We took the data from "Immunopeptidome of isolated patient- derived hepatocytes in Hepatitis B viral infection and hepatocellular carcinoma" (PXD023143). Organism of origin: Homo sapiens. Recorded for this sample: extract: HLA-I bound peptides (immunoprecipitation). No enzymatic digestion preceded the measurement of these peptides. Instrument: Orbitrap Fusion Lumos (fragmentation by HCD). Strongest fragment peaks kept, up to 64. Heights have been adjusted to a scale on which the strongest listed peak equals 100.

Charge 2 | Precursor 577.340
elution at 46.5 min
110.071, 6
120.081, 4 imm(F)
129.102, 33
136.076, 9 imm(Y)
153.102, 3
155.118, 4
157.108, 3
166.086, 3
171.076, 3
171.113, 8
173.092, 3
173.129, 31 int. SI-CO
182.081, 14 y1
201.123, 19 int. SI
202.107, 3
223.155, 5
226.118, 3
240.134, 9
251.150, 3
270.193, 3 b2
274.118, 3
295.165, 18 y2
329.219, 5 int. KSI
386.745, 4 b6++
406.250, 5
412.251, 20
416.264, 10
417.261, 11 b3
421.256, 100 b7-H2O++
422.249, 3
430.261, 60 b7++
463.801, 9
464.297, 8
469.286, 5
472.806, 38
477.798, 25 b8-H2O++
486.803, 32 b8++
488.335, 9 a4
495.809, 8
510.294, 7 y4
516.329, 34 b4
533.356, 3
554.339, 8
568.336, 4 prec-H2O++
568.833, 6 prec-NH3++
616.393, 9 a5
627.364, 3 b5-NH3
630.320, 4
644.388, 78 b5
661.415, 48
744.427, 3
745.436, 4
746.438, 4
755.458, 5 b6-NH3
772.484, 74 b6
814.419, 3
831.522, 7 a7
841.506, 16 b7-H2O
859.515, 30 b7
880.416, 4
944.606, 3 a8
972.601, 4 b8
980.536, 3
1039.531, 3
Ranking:
  RIFVQKSIY (prob. 99%)
Formula: C55H88N14O13; Calculated mass: 1152.6655 Da; Share of listed intensity explained: 69%; Bonds covered: 7 of 8; From protein: 2-aminomuconic semialdehyde dehydrogenase (ALDH8A1, Q9H2A2); Position in protein: 292-300; Taxon: Homo sapiens; Residues the ladder does not order: R1-I2